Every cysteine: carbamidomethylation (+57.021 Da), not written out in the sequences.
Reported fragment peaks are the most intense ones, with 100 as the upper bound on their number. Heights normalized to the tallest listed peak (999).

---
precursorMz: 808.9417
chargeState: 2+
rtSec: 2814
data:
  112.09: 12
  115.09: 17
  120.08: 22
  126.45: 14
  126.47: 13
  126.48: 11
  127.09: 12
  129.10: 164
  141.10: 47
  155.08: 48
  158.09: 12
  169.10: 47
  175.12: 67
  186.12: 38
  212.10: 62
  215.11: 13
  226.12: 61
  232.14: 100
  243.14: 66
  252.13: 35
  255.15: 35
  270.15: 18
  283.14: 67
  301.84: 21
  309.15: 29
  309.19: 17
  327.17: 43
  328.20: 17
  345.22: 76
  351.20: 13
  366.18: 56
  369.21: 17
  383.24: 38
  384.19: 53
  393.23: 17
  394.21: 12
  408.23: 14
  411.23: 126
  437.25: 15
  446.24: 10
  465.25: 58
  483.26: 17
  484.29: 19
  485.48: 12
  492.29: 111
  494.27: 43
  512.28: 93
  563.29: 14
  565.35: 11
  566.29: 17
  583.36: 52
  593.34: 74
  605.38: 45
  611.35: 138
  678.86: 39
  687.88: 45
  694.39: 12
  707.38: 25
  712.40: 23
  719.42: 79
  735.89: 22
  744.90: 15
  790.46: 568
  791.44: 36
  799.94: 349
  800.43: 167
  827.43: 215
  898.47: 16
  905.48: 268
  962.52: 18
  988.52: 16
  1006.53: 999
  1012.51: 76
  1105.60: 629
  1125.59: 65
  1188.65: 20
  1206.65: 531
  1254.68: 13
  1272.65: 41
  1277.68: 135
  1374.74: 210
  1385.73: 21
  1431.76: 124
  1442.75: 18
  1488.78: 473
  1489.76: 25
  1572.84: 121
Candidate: KGGPATVTDANLFLGR
Reliability: very high, 99%
Alternative assignments: none in contention
Elemental formula: C71H117N21O22 | Theoretical neutral mass: 1615.8682 Da | Error: +0.4 ppm | Share of listed intensity explained: 89% | Backbone bonds with an ion: 15 of 15 | Neutral mass: 1615.869 Da | Stretches of unproven order: none
Ion assignments:
mz,ion
112.09,immonium R-NH3
120.08,immonium F
127.09,int. GP-CO
155.08,int. GP
158.09,y1-NH3
169.10,b2-NH3
175.12,y1
186.12,b2
212.10,int. GGP
215.11,y2-NH3
226.12,b3-NH3
232.14,y2
243.14,b3
252.13,int. PAT-H2O
270.15,int. PAT
283.14,int. GGPA
327.17,int. GPAT
328.20,y3-NH3
345.22,y3
369.21,int. PATV
383.24,a5
393.23,b5-H2O
411.23,b5
446.24,int. ANLF
484.29,a6
492.29,y4
494.27,b6-H2O
512.28,b6
563.29,b12 2+
583.36,a7
593.34,b7-H2O
605.38,y5
611.35,b7
678.86,y13-H2O 2+
687.88,y13 2+
694.39,b8-H2O
707.38,y14-H2O 2+
712.40,b8
719.42,y6
735.89,y15-H2O 2+
744.90,y15 2+
790.46,y7
799.94,precursor-H2O 2+
800.43,precursor-NH3 2+
827.43,b9
898.47,b10
905.48,y8
988.52,y9-H2O
1006.53,y9
1012.51,b11
1105.60,y10
1125.59,b12
1206.65,y11
1272.65,b13
1277.68,y12
1374.74,y13
1385.73,b14
1431.76,y14
1442.75,b15
1488.78,y15

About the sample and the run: The sample was obtained from Sordaria macrospora. The sample: strain: R19027 (wild type); genotype: wild type; genome: PRJNA391581; material: mycelium; time: 7 days; medium: BMM liquid medium; method: trypsin digestion, pH 8. Proteins were subjected to digestion with trypsin.